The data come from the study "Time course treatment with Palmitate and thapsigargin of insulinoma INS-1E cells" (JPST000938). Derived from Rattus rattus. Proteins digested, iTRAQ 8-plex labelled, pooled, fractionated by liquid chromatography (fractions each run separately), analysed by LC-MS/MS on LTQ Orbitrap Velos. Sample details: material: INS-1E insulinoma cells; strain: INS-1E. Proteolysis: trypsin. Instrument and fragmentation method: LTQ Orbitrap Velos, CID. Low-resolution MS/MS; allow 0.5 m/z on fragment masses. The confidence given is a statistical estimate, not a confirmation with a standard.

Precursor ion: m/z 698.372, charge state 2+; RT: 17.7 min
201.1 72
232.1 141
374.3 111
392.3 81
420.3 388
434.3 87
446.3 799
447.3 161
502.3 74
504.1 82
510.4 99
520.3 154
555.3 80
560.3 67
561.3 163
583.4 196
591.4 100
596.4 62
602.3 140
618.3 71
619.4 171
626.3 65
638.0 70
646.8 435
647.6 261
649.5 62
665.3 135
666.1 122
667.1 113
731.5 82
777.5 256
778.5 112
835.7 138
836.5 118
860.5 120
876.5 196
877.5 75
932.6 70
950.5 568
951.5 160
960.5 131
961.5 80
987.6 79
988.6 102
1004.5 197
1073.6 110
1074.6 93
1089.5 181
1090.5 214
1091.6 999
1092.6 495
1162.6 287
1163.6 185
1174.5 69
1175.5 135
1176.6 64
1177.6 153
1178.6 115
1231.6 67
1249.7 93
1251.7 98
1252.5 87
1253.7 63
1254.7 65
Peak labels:
392.3: b1
446.3: y4
447.3: y4+i
502.3: b2-H2O
520.3: b2
561.3: y5
591.4: a3
602.3: b3-NH3
619.4: b3
777.5: y7
778.5: y7+i
876.5: y8
877.5: y8+i
932.6: b6-H2O
950.5: b6
951.5: b6+i
987.6: y9-NH3
1004.5: y9
1090.5: b8-H2O
1091.6: b8-NH3
1092.6: b8-NH3+i
First choice: (+304.21)-SQVSEDGTLR
Conf.: confident
Modified residues: an iTRAQ 8-plex tag on the N-terminus | Chemical formula: C50[13C]7H98N17[15N]O22 | Bond coverage: 5 of 9 | Protein match: HID1 domain containing (Hid1, D4A0C3) | Measured neutral mass: 1394.729 Da | Residues the ladder does not order: S4-E5, G7-R10